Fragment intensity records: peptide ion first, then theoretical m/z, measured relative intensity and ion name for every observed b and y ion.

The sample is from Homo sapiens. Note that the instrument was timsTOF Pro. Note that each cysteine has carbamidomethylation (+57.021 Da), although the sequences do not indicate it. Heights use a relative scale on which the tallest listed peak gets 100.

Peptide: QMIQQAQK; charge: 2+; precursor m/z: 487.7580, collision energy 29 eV
- 275.171 <54> [y2+]
- 346.208 <30> [y3+]
- 373.190 <38> [b3+]
- 474.267 <40> [y4+]
- 602.326 <100> [y5+]
- 715.410 <52> [y6+]
- 828.403 <31> [b7+]

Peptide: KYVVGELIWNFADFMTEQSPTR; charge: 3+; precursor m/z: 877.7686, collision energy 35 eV
- 292.166 <39> [b2+]
- 373.219 <66> [y3+]
- 460.251 <18> [y4+]
- 490.302 <33> [b4+]
- 548.758 <35> [y9++]
- 588.310 <20> [y5+]
- 601.832 <29> [b10++]
- 675.366 <38> [b11++]
- 676.366 <23> [b6+]
- 717.353 <38> [y6+]
- 768.398 <78> [b13++]
- 789.451 <24> [b7+]
- 818.400 <100> [y7+]
- 841.932 <31> [b14++]
- 902.535 <36> [b8+]
- 949.441 <44> [y8+]
- 957.977 <49> [b16++]
- 1096.509 <20> [y9+]
- 1121.036 <32> [y19++]
- 1130.043 <31> [b19++]
- 1202.657 <14> [b10+]
- 1211.536 <27> [y10+]
- 1282.573 <17> [y11+]
- 1429.642 <24> [y12+]
- 1535.789 <20> [b13+]

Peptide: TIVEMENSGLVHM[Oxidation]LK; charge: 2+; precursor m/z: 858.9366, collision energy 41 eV
- 314.207 <100> [b3+]
- 443.250 <14> [b4+]
- 643.360 <74> [y5+]
- 813.465 <78> [y7+]
- 961.430 <32> [b9+]
- 1403.666 <60> [y12+]
- 1502.734 <62> [y13+]

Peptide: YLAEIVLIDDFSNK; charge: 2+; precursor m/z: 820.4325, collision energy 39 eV
- 277.155 <81> [b2+]
- 348.188 <56> [y3+]
- 348.192 <52> [b3+]
- 477.234 <100> [b4+]
- 495.256 <62> [y4+]
- 590.318 <49> [b5+]
- 610.283 <65> [y5+]
- 689.387 <86> [b6+]
- 725.310 <44> [y6+]
- 802.471 <58> [b7+]
- 838.394 <63> [y7+]
- 951.478 <95> [y8+]
- 1050.547 <44> [y9+]
- 1163.631 <33> [y10+]
- 1292.677 <45> [b11+]
- 1363.710 <49> [y12+]

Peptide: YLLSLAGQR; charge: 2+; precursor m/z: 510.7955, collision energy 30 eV
- 277.155 <26> [b2+]
- 360.199 <35> [y3+]
- 390.239 <42> [b3+]
- 431.236 <29> [y4+]
- 544.320 <33> [y5+]
- 631.352 <42> [y6+]
- 718.413 <27> [b7+]
- 744.436 <100> [y7+]
- 857.520 <7> [y8+]

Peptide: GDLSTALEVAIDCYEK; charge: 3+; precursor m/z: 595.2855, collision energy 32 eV
- 439.219 <50> [y3+]
- 545.257 <33> [b6+]
- 599.249 <38> [y4+]
- 658.341 <43> [b7+]
- 714.276 <100> [y5+]
- 787.383 <16> [b8+]
- 827.360 <64> [y6+]
- 886.452 <22> [b9+]
- 898.398 <37> [y7+]
- 997.466 <48> [y8+]
- 1126.509 <32> [y9+]
- 1239.593 <38> [y10+]

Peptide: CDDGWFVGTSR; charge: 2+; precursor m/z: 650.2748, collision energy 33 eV
- 262.151 <32> [y2+]
- 276.065 <59> [b2+]
- 391.092 <58> [b3+]
- 420.220 <100> [y4+]
- 448.113 <37> [b4+]
- 519.289 <67> [y5+]
- 634.193 <41> [b5+]
- 666.357 <33> [y6+]
- 781.261 <42> [b6+]
- 852.436 <72> [y7+]
- 909.458 <45> [y8+]
- 1024.485 <28> [y9+]
- 1038.399 <21> [b9+]
- 1139.512 <76> [y10+]

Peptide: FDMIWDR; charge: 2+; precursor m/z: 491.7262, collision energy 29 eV
- 263.103 <45> [b2+]
- 290.146 <53> [y2+]
- 394.143 <26> [b3+]
- 476.225 <87> [y3+]
- 589.309 <36> [y4+]
- 720.350 <100> [y5+]
- 835.377 <43> [y6+]

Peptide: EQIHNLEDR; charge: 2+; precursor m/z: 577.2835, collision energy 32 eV
- 258.108 <47> [b2+]
- 290.146 <30> [y2+]
- 419.188 <32> [y3+]
- 508.251 <31> [b4+]
- 532.273 <49> [y4+]
- 646.315 <50> [y5+]
- 735.378 <31> [b6+]
- 783.374 <100> [y6+]
- 896.458 <41> [y7+]
- 979.448 <5> [b8+]

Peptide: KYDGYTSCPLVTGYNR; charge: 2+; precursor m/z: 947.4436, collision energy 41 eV
- 289.162 <3> [y2+]
- 407.193 <43> [b3+]
- 464.214 <34> [b4+]
- 509.247 <31> [y4+]
- 610.294 <100> [y5+]
- 627.277 <26> [b5+]
- 709.363 <38> [y6+]
- 728.325 <19> [b6+]
- 815.357 <32> [b7+]
- 822.447 <57> [y7+]
- 919.500 <34> [y8+]
- 975.388 <46> [b8+]
- 1079.530 <9> [y9+]
- 1166.562 <21> [y10+]
- 1185.525 <21> [b10+]
- 1267.610 <25> [y11+]
- 1284.593 <27> [b11+]
- 1487.695 <21> [y13+]
- 1605.725 <14> [b14+]

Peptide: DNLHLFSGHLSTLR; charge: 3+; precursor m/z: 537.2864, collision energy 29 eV
- 288.203 <31> [y2+]
- 363.716 <47> [y6++]
- 389.251 <51> [y3+]
- 476.283 <65> [y4+]
- 480.220 <51> [b4+]
- 509.277 <59> [y9++]
- 565.819 <48> [y10++]
- 567.788 <42> [b10++]
- 589.367 <100> [y5+]
- 593.304 <25> [b5+]
- 726.426 <42> [y6+]
- 740.373 <41> [b6+]
- 783.447 <28> [y7+]
- 827.405 <21> [b7+]
- 870.479 <36> [y8+]
- 884.426 <25> [b8+]
- 1017.548 <57> [y9+]
- 1130.632 <17> [y10+]